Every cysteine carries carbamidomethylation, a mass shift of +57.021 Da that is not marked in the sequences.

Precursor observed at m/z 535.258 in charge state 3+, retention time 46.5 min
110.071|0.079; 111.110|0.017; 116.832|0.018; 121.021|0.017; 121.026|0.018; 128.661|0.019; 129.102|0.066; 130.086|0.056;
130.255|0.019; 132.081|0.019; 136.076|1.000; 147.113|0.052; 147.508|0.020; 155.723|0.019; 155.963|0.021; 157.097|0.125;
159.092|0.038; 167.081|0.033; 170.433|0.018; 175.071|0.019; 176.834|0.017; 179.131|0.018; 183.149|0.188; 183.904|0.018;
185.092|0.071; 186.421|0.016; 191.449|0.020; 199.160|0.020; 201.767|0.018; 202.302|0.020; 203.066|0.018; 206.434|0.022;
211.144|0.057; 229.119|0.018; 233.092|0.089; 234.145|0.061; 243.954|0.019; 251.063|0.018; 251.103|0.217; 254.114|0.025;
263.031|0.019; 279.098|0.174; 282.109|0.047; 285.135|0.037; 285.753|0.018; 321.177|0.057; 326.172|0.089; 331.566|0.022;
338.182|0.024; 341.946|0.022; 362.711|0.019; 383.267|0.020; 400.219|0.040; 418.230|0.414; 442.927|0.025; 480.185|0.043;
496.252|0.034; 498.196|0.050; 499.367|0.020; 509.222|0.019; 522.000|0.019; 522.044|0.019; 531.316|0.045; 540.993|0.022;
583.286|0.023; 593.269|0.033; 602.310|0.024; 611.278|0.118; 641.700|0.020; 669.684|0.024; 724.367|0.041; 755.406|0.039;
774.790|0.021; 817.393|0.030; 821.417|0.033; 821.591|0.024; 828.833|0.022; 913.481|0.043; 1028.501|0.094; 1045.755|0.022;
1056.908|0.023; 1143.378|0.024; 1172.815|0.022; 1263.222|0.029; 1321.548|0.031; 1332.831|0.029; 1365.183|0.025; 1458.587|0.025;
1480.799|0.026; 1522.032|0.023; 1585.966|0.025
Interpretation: YDSPIN[Deamidated]SASHIPSSK (99%)
Matched intensity: 64%; Observed mass: 1602.752 Da; Stretches of unproven order: Y1-D2, S3-I5, S7-A8, S9-H10
Fragment ions: imm(H) at 110.071, y1-18 at 129.102, y1-17 at 130.086, imm(Y) at 136.076, y1 at 147.113, int. SP-28 at 157.097, int. SP-18 at 167.081, int. SS at 175.071, int. PI-28 at 183.149, int. SP at 185.092, int. DS at 203.066, int. PI at 211.144, int. IN[Deamidated] at 229.119, y2 at 234.145, a2 at 251.103, b2 at 279.098, y3 at 321.177, int. PIN[Deamidated] at 326.172, int. SHI at 338.182, y4-18 at 400.219, y4 at 418.230, y5 at 531.316, y7 at 755.406, y9 at 913.481, y10 at 1028.501

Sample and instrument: Species: Homo sapiens. Sample details: clinical group: histologically normal; time: adult; material: heart; extract: basic reversed-phase peptide fractionation; method: basic reversed-phase fractionation, LTQ Orbitrap Elite; fraction: 01. Peptides were produced with trypsin as the protease. Fragmentation = HCD.